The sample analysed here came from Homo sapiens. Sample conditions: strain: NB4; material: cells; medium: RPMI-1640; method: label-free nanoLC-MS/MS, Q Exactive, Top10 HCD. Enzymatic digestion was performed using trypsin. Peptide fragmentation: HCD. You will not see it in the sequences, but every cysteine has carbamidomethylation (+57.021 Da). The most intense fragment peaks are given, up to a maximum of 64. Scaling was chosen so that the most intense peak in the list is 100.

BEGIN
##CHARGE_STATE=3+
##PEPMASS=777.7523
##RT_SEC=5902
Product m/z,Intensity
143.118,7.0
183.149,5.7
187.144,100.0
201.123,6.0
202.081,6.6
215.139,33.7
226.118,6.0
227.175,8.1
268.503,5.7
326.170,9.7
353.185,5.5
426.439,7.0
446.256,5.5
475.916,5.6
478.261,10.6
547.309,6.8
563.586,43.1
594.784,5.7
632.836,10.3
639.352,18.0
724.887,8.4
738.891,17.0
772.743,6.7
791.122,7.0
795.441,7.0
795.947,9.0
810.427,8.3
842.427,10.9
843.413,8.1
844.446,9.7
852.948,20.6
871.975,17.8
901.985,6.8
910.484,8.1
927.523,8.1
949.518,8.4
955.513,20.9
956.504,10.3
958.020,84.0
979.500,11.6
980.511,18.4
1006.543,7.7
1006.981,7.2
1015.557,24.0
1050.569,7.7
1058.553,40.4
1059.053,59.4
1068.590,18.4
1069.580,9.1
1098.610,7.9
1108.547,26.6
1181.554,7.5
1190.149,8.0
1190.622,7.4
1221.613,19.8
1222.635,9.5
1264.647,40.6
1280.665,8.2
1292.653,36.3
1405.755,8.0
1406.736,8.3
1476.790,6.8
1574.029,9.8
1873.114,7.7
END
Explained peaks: a_2 at 187.144, y_17++ at 958.020, y_19++ M+1 at 1059.053, y_19++ at 1058.553, y_11 at 1292.653, b_2 at 215.139, y_9 at 1108.547, y_15++ at 852.948, y_10 at 1221.613, y_8 M+1 at 980.511, y_13++ at 738.891, y_8 at 979.500, internal PLD at 326.170, y_15-NH3++ at 844.446, y_14++ M+1 at 795.947, y_17-NH3++ at 949.518, y_12 at 1405.755, y_18-NH3++ at 1006.543, y_14++ at 795.441, y_13 at 1476.790, internal SN at 202.081, internal LS at 201.123
Top candidate: TLSNPLDLALALETTNSLCRK picked at isotope +1
Est. probability: 0.90
Chemical formula: C99H172N28O34S
Source protein: SURP and G-patch domain-containing protein 2 (SUGP2, Q8IX01)
Measured neutral mass: 2330.235 Da (M+1 peak)
Order not shown by the fragments: T1-L2, S3-N4, P5-L6, T14-K21